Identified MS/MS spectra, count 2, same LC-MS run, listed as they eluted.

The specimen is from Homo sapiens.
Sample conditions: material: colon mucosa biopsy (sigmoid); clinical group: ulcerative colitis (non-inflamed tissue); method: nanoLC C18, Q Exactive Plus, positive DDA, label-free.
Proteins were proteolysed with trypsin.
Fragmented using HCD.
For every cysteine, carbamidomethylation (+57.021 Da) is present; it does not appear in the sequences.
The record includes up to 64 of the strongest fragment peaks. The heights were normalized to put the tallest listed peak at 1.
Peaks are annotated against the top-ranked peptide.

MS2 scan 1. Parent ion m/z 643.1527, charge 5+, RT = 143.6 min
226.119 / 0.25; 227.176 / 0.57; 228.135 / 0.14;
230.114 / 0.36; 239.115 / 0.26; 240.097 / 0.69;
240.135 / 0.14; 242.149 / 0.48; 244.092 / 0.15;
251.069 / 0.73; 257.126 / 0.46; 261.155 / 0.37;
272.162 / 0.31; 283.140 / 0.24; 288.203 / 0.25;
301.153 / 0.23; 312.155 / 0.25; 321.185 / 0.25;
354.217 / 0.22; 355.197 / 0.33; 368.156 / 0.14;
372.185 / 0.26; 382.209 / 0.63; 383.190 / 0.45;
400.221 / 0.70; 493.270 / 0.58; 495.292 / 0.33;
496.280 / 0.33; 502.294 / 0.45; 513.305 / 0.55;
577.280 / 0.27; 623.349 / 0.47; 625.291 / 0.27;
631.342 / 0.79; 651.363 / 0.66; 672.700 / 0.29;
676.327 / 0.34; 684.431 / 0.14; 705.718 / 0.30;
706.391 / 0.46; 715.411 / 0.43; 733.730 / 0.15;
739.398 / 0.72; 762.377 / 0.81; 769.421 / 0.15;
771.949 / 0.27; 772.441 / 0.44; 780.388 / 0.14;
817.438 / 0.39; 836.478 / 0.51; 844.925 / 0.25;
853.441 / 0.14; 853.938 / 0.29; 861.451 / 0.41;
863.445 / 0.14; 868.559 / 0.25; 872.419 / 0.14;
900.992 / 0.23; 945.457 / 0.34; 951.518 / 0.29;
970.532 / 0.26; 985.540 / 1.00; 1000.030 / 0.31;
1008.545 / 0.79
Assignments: int QV = 228.135; b2 = 230.114; int LQ = 242.149; int QQ = 257.126; int TAV = 272.162; b3-H2O = 283.140; b3 = 301.153; b4-H2O = 382.209; b4-NH3 = 383.190; b4 = 400.221; b5-H2O = 495.292; b5-NH3 = 496.280; b5 = 513.305; b6-H2O = 623.349; y11++ = 651.363; y17+++ = 672.700; y18+++ = 705.718; y12-H2O++ = 706.391; y12++ = 715.411; y19+++ = 739.398; b7 = 769.421; y13++ = 771.949; y14++ = 836.478; y15++ = 900.992; y16++ = 951.518; y17-NH3++ = 1000.030; y17++ = 1008.545
Proposed peptide: QTAVLQQQVTVNTEELKGTEVQLTELRR
Probability correct: 0.99
Mass error: +2.0 ppm | Observed mass: 3210.727 Da | Stretches of unproven order: Q1-T2, Q8-V9, G18-R28

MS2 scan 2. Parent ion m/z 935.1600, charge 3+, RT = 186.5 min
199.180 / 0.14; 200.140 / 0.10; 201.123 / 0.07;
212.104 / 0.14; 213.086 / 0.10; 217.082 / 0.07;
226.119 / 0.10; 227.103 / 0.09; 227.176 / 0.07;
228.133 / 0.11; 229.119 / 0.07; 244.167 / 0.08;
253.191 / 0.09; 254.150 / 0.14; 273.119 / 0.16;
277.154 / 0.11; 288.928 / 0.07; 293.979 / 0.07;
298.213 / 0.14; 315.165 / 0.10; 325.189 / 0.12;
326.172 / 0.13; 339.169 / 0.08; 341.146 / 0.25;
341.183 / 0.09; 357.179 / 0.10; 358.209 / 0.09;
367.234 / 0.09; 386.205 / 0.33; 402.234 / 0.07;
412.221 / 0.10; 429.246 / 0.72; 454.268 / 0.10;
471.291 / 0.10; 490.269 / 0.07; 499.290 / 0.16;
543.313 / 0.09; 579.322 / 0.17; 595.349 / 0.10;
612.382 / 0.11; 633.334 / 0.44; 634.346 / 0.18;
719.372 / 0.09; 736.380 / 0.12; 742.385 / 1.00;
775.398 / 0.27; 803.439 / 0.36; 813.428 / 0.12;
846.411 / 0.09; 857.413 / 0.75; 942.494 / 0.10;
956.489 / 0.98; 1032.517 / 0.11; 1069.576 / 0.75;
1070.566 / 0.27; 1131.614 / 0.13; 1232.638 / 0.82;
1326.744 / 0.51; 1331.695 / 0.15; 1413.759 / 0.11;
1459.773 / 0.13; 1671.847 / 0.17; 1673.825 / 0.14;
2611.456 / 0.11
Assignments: int LL-CO = 199.180; int NL-CO = 200.140; int NP = 212.104; int PD = 213.086; int LL = 227.176; int NL = 228.133; b3 = 273.119; int YL = 277.154; int SNL = 315.165; int PDQ = 341.146; a4 = 358.209; b4 = 386.205; a5 = 471.291; b5 = 499.290; y5 = 579.322; b6-NH3 = 595.349; b6 = 612.382; b13++ = 736.380; y6 = 742.385; y7 = 857.413; y8 = 956.489; y9 = 1069.576; b10 = 1131.614; y10 = 1232.638; y11 = 1331.695; y12 = 1459.773; y14 = 1671.847
Proposed peptide: ASNLLLNYKNPDQVYLVDYGLAYR at M+1
Probability correct: 0.90
Observed mass: 2802.458 Da (M+1 peak) | Stretches of unproven order: A1-N3, N7-N10, P11-D12, G20-R24